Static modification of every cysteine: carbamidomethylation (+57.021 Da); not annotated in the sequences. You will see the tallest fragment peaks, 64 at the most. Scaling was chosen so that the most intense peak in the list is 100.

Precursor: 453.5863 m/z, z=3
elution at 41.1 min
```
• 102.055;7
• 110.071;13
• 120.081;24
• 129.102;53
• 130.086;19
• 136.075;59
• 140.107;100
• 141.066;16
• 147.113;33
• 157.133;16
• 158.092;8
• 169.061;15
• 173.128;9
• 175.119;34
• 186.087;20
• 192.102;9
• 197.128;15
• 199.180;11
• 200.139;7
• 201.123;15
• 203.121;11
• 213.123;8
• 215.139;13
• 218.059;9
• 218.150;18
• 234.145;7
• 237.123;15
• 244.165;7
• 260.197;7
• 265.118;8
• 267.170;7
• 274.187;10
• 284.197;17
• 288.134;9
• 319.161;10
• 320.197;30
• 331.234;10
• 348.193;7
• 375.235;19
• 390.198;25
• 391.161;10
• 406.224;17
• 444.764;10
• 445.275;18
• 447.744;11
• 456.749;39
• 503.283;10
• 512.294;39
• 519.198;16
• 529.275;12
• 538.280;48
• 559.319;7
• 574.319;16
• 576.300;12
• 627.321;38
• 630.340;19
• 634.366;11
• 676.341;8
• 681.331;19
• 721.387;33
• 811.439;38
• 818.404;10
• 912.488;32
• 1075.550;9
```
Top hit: VK(prop)YTK(prop)DHTVR
Estimated probability: 90%
Not ruled out: none
Elemental formula: C61H99N17O18
Calculated monoisotopic mass: 1357.7354 Da
Precursor mass error: +1.2 ppm
Share of listed intensity explained: 39%
Cleavages seen: 9 of 9
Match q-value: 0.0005
Protein match: Transcription intermediary factor 1-beta (TRIM28, Q13263)
Location: 184-193
Taxon: Homo sapiens
Measured neutral mass: 1357.737 Da
Order taken from the database: none
Ion assignments: y1 = 175.119, y2 = 274.187, y3 = 375.235, y4 = 512.294, y5 = 627.321, y6 = 811.439, y6²⁺ = 406.224, y7 = 912.488, y7²⁺ = 456.749, y8 = 1075.550, y8²⁺ = 538.280, y9²⁺ = 630.340, b2 = 284.197, y1-NH3 = 158.092, y7-H2O²⁺ = 447.744, y8-H2O²⁺ = 529.275, b2-NH3 = 267.170, Imm-H = 110.071, Imm-Y = 136.075

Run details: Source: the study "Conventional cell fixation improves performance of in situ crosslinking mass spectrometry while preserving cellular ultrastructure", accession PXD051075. Species in the dataset: Escherichia coli and Homo sapiens. Sample conditions: strain: A549; material: cells; treatment: 4% formaldehyde fixation; dose: 1 mM labeling reagent; time: 30 min labeling; medium: Ham's F-12K with 10% FBS. Proteolysis: trypsin. Recorded with HCD fragmentation (instrument: Orbitrap Eclipse).